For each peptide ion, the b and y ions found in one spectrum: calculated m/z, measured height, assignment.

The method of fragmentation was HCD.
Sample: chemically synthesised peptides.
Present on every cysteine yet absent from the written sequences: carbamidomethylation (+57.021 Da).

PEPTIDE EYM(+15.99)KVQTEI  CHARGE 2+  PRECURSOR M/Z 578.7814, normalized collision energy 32
picco 132.102 int. 100 <y1>
picco 261.145 int. 16 <y2>
picco 293.113 int. 16 <b2>
picco 362.192 int. 19 <y3>
picco 440.149 int. 16 <b3>
picco 490.251 int. 9 <y4>
picco 514.260 int. 12 <y8++>
picco 667.312 int. 21 <b5>
picco 717.414 int. 33 <y6>
picco 795.371 int. 21 <b6>
picco 864.450 int. 26 <y7>
picco 896.418 int. 12 <b7>

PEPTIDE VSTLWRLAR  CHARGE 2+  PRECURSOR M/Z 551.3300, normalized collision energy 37
picco 175.119 int. 100 <y1>
picco 187.108 int. 24 <b2>
picco 246.156 int. 13 <y2>
picco 288.155 int. 10 <b3>
picco 351.214 int. 8 <y5++>
picco 359.240 int. 22 <y3>
picco 401.239 int. 2 <b4>
picco 407.756 int. 13 <y6++>
picco 458.280 int. 18 <y7++>
picco 501.796 int. 38 <y8++>
picco 515.341 int. 4 <y4>
picco 587.319 int. 3 <b5>
picco 701.421 int. 9 <y5>
picco 743.420 int. 22 <b6>
picco 814.505 int. 6 <y6>
picco 856.504 int. 16 <b7>
picco 915.552 int. 6 <y7>
picco 927.541 int. 25 <b8>
picco 1002.584 int. 6 <y8>

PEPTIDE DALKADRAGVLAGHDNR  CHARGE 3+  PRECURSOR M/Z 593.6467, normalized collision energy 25
picco 175.119 int. 4 <y1>
picco 187.071 int. 19 <b2>
picco 271.128 int. 8 <y4++>
picco 289.162 int. 100 <y2>
picco 299.638 int. 9 <y5++>
picco 300.155 int. 9 <b3>
picco 335.157 int. 12 <y6++>
picco 385.711 int. 3 <b7++>
picco 391.699 int. 14 <y7++>
picco 404.189 int. 5 <y3>
picco 421.230 int. 1 <b8++>
picco 428.250 int. 1 <b4>
picco 441.233 int. 1 <y8++>
picco 449.741 int. 4 <b9++>
picco 499.275 int. 20 <b10++>
picco 541.248 int. 7 <y4>
picco 555.817 int. 23 <b11++>
picco 583.313 int. 17 <y11++>
picco 591.336 int. 18 <b12++>
picco 598.269 int. 25 <y5>
picco 614.314 int. 6 <b6>
picco 619.846 int. 7 <b13++>
picco 640.826 int. 13 <y12++>
picco 669.306 int. 23 <y6>
picco 676.345 int. 73 <y13++>
picco 688.376 int. 6 <b14++>
picco 740.392 int. 55 <y14++>
picco 745.889 int. 72 <b15++>
picco 782.390 int. 8 <y7>
picco 796.934 int. 13 <y15++>
picco 997.543 int. 5 <b10>
picco 1009.517 int. 1 <y10>
picco 1110.627 int. 2 <b11>
picco 1181.664 int. 2 <b12>
picco 1238.685 int. 1 <b13>

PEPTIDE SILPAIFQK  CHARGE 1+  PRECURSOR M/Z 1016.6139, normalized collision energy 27
picco 147.113 int. 2 <y1>
picco 201.123 int. 2 <b2>
picco 275.171 int. 6 <y2>
picco 314.207 int. 5 <b3>
picco 411.260 int. 3 <b4>
picco 422.240 int. 35 <y3>
picco 482.297 int. 18 <b5>
picco 535.324 int. 18 <y4>
picco 595.381 int. 23 <b6>
picco 703.414 int. 100 <y6>
picco 742.450 int. 14 <b7>
picco 816.498 int. 25 <y7>
picco 870.508 int. 10 <b8>

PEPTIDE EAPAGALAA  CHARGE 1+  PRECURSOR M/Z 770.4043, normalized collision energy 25
picco 369.177 int. 6 <b4>
picco 426.198 int. 7 <b5>
picco 497.235 int. 48 <b6>
picco 570.325 int. 100 <y7>
picco 610.320 int. 80 <b7>
picco 681.357 int. 84 <b8>

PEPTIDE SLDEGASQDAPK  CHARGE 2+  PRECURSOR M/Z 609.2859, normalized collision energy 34
picco 147.113 int. 17 <y1>
picco 201.123 int. 84 <b2>
picco 244.166 int. 88 <y2>
picco 315.203 int. 42 <y3>
picco 316.150 int. 49 <b3>
picco 430.230 int. 24 <y4>
picco 445.193 int. 4 <b4>
picco 502.214 int. 3 <b5>
picco 558.288 int. 13 <y5>
picco 645.320 int. 55 <y6>
picco 660.284 int. 1 <b7>
picco 716.357 int. 22 <y7>
picco 773.379 int. 100 <y8>
picco 902.421 int. 36 <y9>
picco 1017.448 int. 89 <y10>

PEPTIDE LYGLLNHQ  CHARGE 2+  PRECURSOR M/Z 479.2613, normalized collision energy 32
picco 147.076 int. 30 <y1>
picco 277.155 int. 18 <b2>
picco 284.135 int. 59 <y2>
picco 334.176 int. 24 <b3>
picco 398.178 int. 31 <y3>
picco 511.262 int. 28 <y4>
picco 624.346 int. 12 <y5>
picco 681.368 int. 100 <y6>
picco 844.431 int. 33 <y7>

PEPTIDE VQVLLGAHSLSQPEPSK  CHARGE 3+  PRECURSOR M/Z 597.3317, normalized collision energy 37
picco 147.113 int. 19 <y1>
picco 228.134 int. 76 <b2>
picco 234.145 int. 19 <y2>
picco 327.203 int. 12 <b3>
picco 331.198 int. 100 <y3>
picco 440.287 int. 1 <b4>
picco 460.240 int. 3 <y4>
picco 555.283 int. 11 <y10++>
picco 557.293 int. 32 <y5>
picco 590.801 int. 2 <y11++>
picco 619.312 int. 10 <y12++>
picco 675.854 int. 10 <y13++>
picco 685.352 int. 1 <y6>
picco 732.396 int. 6 <y14++>
picco 772.384 int. 13 <y7>
picco 781.930 int. 6 <y15++>
picco 845.960 int. 1 <y16++>
picco 885.468 int. 9 <y8>
picco 972.500 int. 19 <y9>
picco 1109.559 int. 9 <y10>
picco 1180.596 int. 3 <y11>
picco 1237.617 int. 7 <y12>
picco 1350.701 int. 3 <y13>